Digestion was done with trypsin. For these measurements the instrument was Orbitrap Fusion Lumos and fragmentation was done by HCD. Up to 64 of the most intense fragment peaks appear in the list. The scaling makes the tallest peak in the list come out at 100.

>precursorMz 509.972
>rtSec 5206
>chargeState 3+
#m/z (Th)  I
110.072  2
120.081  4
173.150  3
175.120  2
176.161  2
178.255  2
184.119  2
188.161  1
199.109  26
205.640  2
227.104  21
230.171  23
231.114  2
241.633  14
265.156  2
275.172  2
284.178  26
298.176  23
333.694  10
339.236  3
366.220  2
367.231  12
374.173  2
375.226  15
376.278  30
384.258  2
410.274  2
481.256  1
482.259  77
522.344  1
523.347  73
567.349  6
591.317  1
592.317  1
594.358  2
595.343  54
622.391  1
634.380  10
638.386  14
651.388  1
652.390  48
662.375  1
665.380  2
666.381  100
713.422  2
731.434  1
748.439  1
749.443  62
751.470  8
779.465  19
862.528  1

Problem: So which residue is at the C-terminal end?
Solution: Lysine, written K.

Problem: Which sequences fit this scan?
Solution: [TMT6plex]-HDLALPEFK[TMT6plex] (near certain)

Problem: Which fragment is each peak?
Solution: 110.072 is Imm-H, 120.081 is Imm-F, 184.119 is b(1)++, 199.109 is internal-PE-CO, 227.104 is internal-PE, 230.171 is whole tag, 241.633 is b(2)++, 298.176 is b(3)++, 333.694 is b(4)++, 339.236 is a(1), 366.220 is y(4)-H2O++, 367.231 is b(1), 374.173 is internal-PEF, 375.226 is y(4)++, 376.278 is y(1), 482.259 is b(2), 523.347 is y(2), 567.349 is a(3), 595.343 is b(3), 634.380 is y(3)-H2O, 638.386 is a(4), 652.390 is y(3), 666.381 is b(4), 731.434 is y(4)-H2O, 749.443 is y(4), 751.470 is a(5), 779.465 is b(5), 862.528 is y(5)

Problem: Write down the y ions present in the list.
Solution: y1, y2, y3, y4 and y5.

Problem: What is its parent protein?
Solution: Transcriptional regulator, PucR family (Dhaf_1801, B8FQF7), residues 537 to 545.

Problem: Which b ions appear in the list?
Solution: b1, b2, b3, b4 and b5.

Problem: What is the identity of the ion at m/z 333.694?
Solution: Identity of m/z 333.694: b(4)++ - the first 4 residues (HDLA), charge 2+.